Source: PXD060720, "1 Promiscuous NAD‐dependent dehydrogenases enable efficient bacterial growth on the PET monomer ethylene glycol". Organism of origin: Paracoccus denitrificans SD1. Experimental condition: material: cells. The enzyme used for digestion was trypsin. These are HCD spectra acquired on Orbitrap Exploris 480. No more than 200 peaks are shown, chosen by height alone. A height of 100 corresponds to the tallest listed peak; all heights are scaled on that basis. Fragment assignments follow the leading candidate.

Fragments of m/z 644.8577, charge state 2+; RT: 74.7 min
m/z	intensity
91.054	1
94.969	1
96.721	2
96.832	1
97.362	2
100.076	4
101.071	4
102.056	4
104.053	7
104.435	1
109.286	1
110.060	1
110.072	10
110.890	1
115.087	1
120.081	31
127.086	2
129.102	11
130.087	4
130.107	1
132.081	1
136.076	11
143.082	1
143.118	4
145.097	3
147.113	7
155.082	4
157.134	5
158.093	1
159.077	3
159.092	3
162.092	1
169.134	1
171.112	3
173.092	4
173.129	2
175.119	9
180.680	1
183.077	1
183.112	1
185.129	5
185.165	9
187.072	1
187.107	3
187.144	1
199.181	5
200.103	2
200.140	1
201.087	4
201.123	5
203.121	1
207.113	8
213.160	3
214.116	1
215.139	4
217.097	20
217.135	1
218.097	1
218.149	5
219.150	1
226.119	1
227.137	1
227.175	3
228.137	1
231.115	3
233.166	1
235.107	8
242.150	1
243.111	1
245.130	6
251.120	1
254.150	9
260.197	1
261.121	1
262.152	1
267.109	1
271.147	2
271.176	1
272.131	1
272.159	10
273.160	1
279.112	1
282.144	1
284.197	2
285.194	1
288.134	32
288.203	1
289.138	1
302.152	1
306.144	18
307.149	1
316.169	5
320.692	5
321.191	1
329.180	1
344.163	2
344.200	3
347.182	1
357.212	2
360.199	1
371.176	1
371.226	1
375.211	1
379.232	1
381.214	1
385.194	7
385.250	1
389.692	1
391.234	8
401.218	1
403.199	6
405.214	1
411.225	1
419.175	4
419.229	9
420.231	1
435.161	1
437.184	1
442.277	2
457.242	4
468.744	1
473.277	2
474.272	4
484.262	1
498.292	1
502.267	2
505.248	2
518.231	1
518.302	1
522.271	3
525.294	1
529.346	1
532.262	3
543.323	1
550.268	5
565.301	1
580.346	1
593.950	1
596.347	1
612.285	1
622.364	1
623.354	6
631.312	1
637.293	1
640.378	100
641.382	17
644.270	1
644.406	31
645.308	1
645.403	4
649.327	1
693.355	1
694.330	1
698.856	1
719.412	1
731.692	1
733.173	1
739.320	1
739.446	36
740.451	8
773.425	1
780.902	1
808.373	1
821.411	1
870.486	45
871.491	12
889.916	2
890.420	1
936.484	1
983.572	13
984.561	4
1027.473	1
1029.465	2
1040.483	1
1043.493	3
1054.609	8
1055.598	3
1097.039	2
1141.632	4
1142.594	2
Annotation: Imm-M = 104.053, Imm-F = 120.081, internal GP-CO = 127.086, internal GP = 155.082, internal AL-CO = 157.134, y1-NH3+ = 158.093, internal SA = 159.077, y1+ = 175.119, internal AL = 185.129, internal MV-CO = 203.121, a2+ = 207.113, b2-H2O+ = 217.097, internal LM-CO = 217.135, internal MV = 231.115, b2+ = 235.107, internal LM = 245.130, y2-NH3+ = 271.176, b3-H2O+ = 288.134, y2+ = 288.203, b3-H2O+ 13C = 289.138, b3+ = 306.144, b3+ 13C = 307.149, internal ALM = 316.169, y6++ = 320.692, y6++ 13C = 321.191, internal LMV = 344.200, a4+ = 391.234, b4-H2O+ = 401.218, internal SALM = 403.199, b4+ = 419.229, b4+ 13C = 420.231, y4+ = 442.277, a5+ = 522.271, b5-H2O+ = 532.262, y5+ = 543.323, b5+ = 550.268, y6-H2O+ = 622.364, y6-NH3+ = 623.354, y6+ = 640.378, y6+ 13C = 641.382, y7+ = 739.446, y7+ 13C = 740.451, y8+ = 870.486, y8+ 13C = 871.491, y9+ = 983.572, y10+ = 1054.609, y11+ = 1141.632
Plausible peptides:
1. FSALMVPTGPLR | 0.99
Elemental formula: C59H97N15O15S
Matched intensity: 61%
Backbone bonds with an ion: 10 of 11
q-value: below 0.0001
Organism: Paracoccus denitrificans
Measured neutral mass: 1287.701 Da
Residues the ladder does not order: G9-P10
Likely interfering peptide: ATVILGLMHEQGYLDDKQFAEAK (4+), giving y1+ = 147.113, b2+ = 173.092, y2+ = 218.149, b3+ = 272.159, y5+ = 565.301, y6+ = 693.355, y8+ = 936.484